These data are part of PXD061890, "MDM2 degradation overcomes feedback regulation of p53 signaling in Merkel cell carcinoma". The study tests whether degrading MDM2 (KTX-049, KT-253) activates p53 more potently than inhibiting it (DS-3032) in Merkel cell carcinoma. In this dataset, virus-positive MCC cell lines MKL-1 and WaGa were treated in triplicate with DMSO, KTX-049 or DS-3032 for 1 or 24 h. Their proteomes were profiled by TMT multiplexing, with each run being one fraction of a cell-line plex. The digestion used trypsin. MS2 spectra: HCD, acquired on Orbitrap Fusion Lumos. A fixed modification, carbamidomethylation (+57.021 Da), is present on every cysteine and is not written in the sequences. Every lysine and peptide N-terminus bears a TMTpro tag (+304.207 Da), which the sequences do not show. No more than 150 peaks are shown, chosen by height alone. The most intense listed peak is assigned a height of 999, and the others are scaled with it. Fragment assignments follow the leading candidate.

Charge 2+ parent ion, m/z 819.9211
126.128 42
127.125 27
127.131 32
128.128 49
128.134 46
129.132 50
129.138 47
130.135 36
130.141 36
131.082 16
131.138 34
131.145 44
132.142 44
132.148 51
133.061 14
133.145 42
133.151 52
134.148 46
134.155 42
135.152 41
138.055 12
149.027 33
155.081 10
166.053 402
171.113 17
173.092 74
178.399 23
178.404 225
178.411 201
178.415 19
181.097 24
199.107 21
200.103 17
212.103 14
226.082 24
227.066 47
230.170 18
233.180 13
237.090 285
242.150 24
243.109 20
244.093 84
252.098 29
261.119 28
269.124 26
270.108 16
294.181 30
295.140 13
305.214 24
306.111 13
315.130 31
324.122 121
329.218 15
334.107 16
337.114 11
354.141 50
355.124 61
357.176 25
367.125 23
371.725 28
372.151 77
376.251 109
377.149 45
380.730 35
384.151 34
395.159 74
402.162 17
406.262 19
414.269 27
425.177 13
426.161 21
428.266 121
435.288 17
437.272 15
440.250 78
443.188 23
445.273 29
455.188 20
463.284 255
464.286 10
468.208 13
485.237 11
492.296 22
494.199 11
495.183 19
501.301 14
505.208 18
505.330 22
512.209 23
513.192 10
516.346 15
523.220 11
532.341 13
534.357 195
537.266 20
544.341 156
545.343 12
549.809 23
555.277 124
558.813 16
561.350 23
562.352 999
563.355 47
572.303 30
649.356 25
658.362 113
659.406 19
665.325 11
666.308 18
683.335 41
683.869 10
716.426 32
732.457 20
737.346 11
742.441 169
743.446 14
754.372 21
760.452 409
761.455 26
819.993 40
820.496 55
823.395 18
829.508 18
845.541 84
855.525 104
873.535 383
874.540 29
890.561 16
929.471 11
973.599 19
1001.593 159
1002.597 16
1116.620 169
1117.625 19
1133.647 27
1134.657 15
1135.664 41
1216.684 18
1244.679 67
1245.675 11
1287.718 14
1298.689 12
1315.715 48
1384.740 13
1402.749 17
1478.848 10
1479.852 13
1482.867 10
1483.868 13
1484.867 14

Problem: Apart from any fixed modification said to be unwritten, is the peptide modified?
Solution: Modified: yes (oxidation on M13).

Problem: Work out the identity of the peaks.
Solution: 126.128 (tag reporter), 127.125 (tag reporter), 127.131 (tag reporter), 128.128 (tag reporter), 128.134 (tag reporter), 129.132 (tag reporter), 129.138 (tag reporter), 130.135 (tag reporter), 130.141 (tag reporter), 131.138 (tag reporter), 131.145 (tag reporter), 132.142 (tag reporter), 132.148 (tag reporter), 133.145 (tag reporter), 133.151 (tag reporter), 134.148 (tag reporter), 134.155 (tag reporter), 135.152 (tag reporter), 166.053 (y1+), 171.113 (int. PT-CO), 173.092 (y2-CH4SO+), 181.097 (int. PT-H2O), 199.107 (int. PT), 200.103 (int. QA), 237.090 (y2+), 242.150 (int. IQ), 244.093 (int. QD), 305.214 (intact tag), 306.111 (y3-H2O+), 315.130 (int. DQA), 324.122 (y3+), 357.176 (int. IQD), 372.151 (int. QDQ), 376.251 (b1+), 377.149 (y4-H2O+), 395.159 (y4+), 402.162 (int. DQAS), 435.288 (a2+), 440.250 (int. PTIQ), 443.188 (int. QDQA), 445.273 (b2-H2O+), 463.284 (b2+), 464.286 (b2+ isotope), 485.237 (int. IQDQ), 505.208 (y5-H2O+), 523.220 (y5+), 534.357 (a3+), 544.341 (b3-H2O+), 545.343 (b3-H2O+ isotope), 555.277 (int. PTIQD), 562.352 (b3+), 563.355 (b3+ isotope), 659.406 (b4+), 683.335 (int. PTIQDQ), 732.457 (a5+), 742.441 (b5-H2O+), 743.446 (b5-H2O+ isotope), 760.452 (b5+), 761.455 (b5+ isotope), 845.541 (a6+), 855.525 (b6-H2O+), 873.535 (b6+), 874.540 (b6+ isotope), 973.599 (a7+), 1001.593 (b7+), 1002.597 (b7+ isotope), 1116.620 (b8+), 1117.625 (b8+ isotope), 1216.684 (a9+), 1244.679 (b9+), 1245.675 (b9+ isotope), 1287.718 (a10+), 1298.689 (b10-NH3+), 1315.715 (b10+), 1384.740 (b11-H2O+), 1402.749 (b11+)

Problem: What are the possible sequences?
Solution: {"ASVPTIQDQASAM(+15.99)": 0.99}

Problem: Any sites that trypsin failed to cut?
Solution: None present.

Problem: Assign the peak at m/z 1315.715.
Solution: That's b10+ at m/z 1315.715, in other words the first 10 residues (ASVPTIQDQA), charge 1+.

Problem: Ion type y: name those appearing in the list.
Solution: y1, y2, y3, y4 and y5.